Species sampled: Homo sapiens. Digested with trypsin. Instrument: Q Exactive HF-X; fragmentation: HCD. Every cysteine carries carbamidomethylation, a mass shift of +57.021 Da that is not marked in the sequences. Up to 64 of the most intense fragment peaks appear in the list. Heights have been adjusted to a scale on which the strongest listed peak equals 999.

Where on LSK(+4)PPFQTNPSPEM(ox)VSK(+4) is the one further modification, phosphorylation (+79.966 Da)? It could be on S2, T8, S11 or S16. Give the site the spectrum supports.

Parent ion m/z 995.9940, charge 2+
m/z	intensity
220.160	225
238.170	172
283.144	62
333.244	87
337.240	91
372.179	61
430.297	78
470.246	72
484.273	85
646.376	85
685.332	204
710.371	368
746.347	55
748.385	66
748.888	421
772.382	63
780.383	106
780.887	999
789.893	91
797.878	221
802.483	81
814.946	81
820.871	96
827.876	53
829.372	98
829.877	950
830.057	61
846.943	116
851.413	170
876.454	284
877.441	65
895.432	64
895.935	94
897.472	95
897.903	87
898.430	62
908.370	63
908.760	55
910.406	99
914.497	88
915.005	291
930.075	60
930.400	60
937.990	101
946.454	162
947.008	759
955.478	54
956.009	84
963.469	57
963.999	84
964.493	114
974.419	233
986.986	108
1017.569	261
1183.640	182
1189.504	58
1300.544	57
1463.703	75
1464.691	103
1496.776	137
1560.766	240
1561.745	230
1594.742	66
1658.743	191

S11 bears the modification, and the peptide is LSK(+4)PPFQTNPS(ph)PEM(ox)VSK(+4). y(8) at 974.419 and b(9) at 1017.569 will fit S11 but will not fit T8. The modification must be on S11, not on S16, to fit y(2) at 238.170, y(3) at 337.240 and y(6) at 710.371. Putting the modification on S11 matches y(14)(2+) at 829.877, y(8) at 974.419 and b(9) at 1017.569; putting it on S2 does not.

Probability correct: 0.99
Ion assignments: y(2)-H2O = 220.160; y(2) = 238.170; b(3) = 333.244; y(3) = 337.240; b(4) = 430.297; y(4) = 484.273; y(6)-CH4SO = 646.376; internal PPFQTN = 685.332; y(6) = 710.371; y(14)-H3PO4(2+) = 780.887; y(14)-CH4SO(2+) = 797.878; b(7) = 802.483; y(14)-H2O(2+) = 820.871; b(14)(2+) = 827.876; y(14)(2+) = 829.877; y(15)-H3PO4(2+) = 846.943; y(8)-H3PO4 = 876.454; y(15)(2+) = 895.935; parent-H3PO4(2+) = 947.008; parent-CH4SO(2+) = 963.999; parent-CH4SO(2+)+i = 964.493; y(8) = 974.419; parent-H2O(2+) = 986.986; b(9) = 1017.569; b(11)-H3PO4 = 1183.640; y(10) = 1189.504; y(11)-NH3 = 1300.544; y(13)-H3PO4 = 1463.703; y(14)-H3PO4 = 1560.766; y(14)-CH4SO = 1594.742; y(14) = 1658.743